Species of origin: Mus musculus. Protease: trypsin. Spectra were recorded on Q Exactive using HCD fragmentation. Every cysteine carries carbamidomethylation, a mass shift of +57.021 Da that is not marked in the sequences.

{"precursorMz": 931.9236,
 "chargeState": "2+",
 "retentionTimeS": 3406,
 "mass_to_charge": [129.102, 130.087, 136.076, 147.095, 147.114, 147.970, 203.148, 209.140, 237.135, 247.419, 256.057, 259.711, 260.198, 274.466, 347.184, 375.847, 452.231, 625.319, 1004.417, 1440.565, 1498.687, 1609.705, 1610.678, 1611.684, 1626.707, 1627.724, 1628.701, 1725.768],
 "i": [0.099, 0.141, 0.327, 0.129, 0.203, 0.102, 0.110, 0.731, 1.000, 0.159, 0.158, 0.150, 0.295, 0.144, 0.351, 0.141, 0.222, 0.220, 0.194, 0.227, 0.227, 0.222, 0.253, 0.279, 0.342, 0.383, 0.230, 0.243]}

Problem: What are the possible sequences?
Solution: HVQSMYEEAYSDYLK (prob. 99%)

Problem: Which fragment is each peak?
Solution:
- b2, 237.14
- a2, 209.14
- y13 isotope, 1627.72
- b3-H2O, 347.18
- y13, 1626.71
- imm(Y), 136.08
- y2, 260.20
- y14, 1725.77
- b12, 1440.57
- b4, 452.23
- y5, 625.32
- y1, 147.11
- b8, 1004.42
- y1-NH3, 130.09
- y1-H2O, 129.10

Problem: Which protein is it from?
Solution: Tetraspanin-2 (Tspan2, Q922J6), residues 119 to 133.

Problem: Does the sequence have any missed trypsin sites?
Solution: No.

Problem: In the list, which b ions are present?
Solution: b2, b4, b8 and b12.